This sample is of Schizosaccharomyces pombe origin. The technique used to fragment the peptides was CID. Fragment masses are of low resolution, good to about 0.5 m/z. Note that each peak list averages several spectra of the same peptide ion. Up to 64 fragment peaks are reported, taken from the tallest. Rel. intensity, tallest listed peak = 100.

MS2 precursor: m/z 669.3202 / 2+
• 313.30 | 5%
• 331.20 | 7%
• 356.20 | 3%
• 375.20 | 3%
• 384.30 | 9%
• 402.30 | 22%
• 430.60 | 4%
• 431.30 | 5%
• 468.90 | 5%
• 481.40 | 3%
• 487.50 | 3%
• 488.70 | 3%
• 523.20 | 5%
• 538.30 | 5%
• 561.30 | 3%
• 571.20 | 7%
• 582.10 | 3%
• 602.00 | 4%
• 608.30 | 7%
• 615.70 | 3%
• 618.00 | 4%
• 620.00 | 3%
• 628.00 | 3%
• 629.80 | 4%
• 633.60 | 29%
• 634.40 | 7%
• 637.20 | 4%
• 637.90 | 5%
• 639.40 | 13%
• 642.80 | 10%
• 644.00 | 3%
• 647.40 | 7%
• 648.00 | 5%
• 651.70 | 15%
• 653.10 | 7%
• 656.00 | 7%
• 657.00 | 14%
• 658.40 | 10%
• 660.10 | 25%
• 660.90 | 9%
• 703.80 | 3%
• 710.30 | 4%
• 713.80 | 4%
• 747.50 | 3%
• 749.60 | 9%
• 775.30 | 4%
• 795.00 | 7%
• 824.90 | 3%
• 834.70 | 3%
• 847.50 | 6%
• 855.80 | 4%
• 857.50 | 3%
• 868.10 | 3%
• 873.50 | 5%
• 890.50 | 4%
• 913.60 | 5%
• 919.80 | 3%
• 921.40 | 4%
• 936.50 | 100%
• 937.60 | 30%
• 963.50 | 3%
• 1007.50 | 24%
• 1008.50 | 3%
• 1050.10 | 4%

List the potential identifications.
DSGAAPEATYSLR
Match probability: 0.99

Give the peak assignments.
936.50,y8
937.60,y8 13C
1007.50,y9
402.30,b5
639.40,y5
384.30,b5-H2O
331.20,b4
538.30,y4
1008.50,y9 13C
963.50,b10
375.20,y3

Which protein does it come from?
Eisosome protein sle1 (sle1, O13858), residues 558 to 570.

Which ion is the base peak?
What appears at m/z 936.50 is y8, namely the last 8 residues (PEATYSLR), charge 1+.

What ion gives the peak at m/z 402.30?
m/z 402.30 is identified as b5, representing the first 5 residues (DSGAA), charge 1+.